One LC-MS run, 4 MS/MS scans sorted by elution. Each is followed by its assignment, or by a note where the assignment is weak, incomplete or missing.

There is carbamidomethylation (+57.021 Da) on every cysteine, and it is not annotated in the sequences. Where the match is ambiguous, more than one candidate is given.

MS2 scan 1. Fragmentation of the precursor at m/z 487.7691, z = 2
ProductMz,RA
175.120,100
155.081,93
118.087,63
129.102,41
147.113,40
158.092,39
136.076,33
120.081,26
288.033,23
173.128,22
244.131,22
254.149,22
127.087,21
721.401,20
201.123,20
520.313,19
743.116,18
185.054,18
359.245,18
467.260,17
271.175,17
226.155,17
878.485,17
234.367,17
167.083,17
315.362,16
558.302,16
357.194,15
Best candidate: unknown

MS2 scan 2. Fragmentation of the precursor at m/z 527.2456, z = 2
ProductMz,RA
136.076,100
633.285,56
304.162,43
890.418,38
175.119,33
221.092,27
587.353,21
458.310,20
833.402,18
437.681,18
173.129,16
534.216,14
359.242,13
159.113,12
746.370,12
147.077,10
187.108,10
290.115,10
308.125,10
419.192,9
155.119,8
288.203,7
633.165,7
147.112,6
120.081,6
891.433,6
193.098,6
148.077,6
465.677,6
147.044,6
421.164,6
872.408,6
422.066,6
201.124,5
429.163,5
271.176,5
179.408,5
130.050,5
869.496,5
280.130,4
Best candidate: YGSIVDDER (0.99)
PTMs: none
Organism: Homo sapiens
Assignments: 136.076 (immonium Y), 633.285 (y5), 304.162 (y2), 890.418 (y8), 175.119 (y1), 221.092 (b2), 833.402 (y7), 173.129 (internal SI-28), 534.216 (y4), 746.370 (y6), 290.115 (b3-18), 308.125 (b3), 419.192 (y3), 193.098 (a2), 872.408 (y8-18), 201.124 (internal SI), 280.130 (a3)

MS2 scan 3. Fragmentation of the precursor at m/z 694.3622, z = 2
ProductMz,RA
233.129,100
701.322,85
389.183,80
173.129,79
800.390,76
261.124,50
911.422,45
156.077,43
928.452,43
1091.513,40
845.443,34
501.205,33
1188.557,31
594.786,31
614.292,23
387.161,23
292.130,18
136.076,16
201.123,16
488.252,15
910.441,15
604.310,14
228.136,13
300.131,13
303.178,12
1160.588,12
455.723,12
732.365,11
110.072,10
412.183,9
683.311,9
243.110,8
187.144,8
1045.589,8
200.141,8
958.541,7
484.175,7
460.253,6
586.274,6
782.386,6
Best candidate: LNDSILQATEQR (0.90)
PTMs: none
Organism: Homo sapiens
Assignments: 845.443 (y7), 604.310 (y5), 228.136 (b2), 303.178 (y2), 1160.588 (y10), 732.365 (y6), 412.183 (b4-18), 200.141 (a2), 958.541 (y8)

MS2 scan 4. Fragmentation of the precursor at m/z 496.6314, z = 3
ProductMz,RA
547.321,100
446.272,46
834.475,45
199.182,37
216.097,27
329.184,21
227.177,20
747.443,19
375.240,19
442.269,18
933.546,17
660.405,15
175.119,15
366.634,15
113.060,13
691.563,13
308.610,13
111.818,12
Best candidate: LISQIVSSITASLR (0.99)
PTMs: none
Assignments: 547.321 (y5), 446.272 (y4), 834.475 (y8), 199.182 (a2), 329.184 (internal ISQ), 227.177 (b2), 747.443 (y7), 375.240 (y3), 442.269 (b4), 933.546 (y9), 660.405 (y6), 175.119 (y1)

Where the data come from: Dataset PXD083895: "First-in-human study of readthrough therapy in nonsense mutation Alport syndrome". The sample was sourced from Homo sapiens. Sample details: material: laser-microdissected glomeruli from FFPE kidney biopsy. The protease here was trypsin. Acquisition: HCD on Orbitrap Fusion Lumos.